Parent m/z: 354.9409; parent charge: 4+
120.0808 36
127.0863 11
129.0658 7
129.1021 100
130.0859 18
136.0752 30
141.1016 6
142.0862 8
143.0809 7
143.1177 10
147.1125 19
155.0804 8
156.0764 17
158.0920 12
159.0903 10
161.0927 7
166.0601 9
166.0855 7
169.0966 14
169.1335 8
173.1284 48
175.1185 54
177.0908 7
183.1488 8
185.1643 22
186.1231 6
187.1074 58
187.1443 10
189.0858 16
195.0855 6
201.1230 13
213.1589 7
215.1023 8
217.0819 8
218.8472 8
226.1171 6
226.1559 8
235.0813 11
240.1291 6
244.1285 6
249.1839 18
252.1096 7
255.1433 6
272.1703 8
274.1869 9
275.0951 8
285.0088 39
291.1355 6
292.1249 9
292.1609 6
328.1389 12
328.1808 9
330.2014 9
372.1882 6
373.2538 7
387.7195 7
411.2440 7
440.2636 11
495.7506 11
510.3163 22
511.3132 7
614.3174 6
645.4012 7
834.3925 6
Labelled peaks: 158.0920 -> y1-NH3 | 175.1185 -> y1 | 185.1643 -> a2 | 213.1589 -> b2 | 328.1808 -> b3 | 330.2014 -> y5++ | 387.7195 -> y6++ | 495.7506 -> y8++
Rank 1: LVDVSEDEKARR - very likely, 90%
Theoretical neutral mass: 1415.7369 Da
Precursor mass error: -1.7 ppm
Share of listed intensity explained: 14%
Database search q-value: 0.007
Precursor neutral mass: 1415.734 Da
Order not fixed by the main ion series: L1-V2, S5-E6, E8-R11

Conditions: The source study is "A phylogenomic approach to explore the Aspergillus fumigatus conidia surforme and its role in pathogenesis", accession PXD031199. Recorded for this sample: material: conidial surface peptides (trypsin shaving); medium: potato dextrose agar. Proteolysis was carried out with trypsin. Source instrument: Q Exactive HF.